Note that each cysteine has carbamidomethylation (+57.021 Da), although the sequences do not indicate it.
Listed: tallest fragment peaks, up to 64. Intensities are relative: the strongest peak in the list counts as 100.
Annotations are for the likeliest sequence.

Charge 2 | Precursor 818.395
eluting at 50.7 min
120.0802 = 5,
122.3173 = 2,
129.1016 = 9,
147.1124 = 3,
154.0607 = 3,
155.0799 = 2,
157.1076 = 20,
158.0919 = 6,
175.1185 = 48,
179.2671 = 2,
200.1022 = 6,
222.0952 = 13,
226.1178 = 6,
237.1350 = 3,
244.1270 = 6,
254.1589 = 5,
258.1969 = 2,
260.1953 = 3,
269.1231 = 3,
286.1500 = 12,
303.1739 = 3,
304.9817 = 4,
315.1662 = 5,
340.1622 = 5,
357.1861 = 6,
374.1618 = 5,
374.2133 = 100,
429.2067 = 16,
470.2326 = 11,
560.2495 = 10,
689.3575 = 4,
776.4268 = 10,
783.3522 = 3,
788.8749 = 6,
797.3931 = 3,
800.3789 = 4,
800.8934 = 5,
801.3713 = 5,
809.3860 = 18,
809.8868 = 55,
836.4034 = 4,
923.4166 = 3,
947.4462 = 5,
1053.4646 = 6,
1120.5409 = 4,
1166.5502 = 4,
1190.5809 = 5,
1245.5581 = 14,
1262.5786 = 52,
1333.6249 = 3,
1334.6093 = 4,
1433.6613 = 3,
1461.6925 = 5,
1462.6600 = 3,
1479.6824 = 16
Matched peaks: 374.21 y3, 809.89 p-NH3^2+, 1262.58 b11, 175.12 y1, 157.11 y1-H2O, 809.39 p-H2O^2+, 1479.68 y13, 1245.56 b11-NH3, 286.15 y2-NH3, 470.23 b4, 200.10 AQ internal, 158.09 y1-NH3, 1053.46 y9, 357.19 y3-NH3, 120.08 imm(F), 1461.69 b13, 254.16 b2, 947.45 b8, 1166.55 y10, 800.38 b7, 689.36 y6, 1333.62 b12, 1462.66 y13-NH3, 303.17 y2, 237.14 b2-NH3, 783.35 b7-NH3
Interpretation: RPSELGCFSLDAQR (prob. 99%)
Chemical formula: C68H110N22O23S
Theoretical neutral mass: 1634.7835 Da
Intensity explained: 73%
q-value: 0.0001
From protein: Decapping and exoribonuclease protein (Dxo, O70348)
Position in protein: 45-58
Observed mass: 1634.775 Da
Residues whose order the peaks leave open: S3-E4, G6-C7, S9-D11

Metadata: The analysed material came from Mus musculus. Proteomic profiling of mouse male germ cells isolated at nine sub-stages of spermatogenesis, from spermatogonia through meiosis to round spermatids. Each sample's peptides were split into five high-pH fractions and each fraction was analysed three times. Experimental condition: material: male germ cells; fraction: fraction 3. Enzyme used for proteolysis: trypsin. Measured on Q Exactive HF (HCD).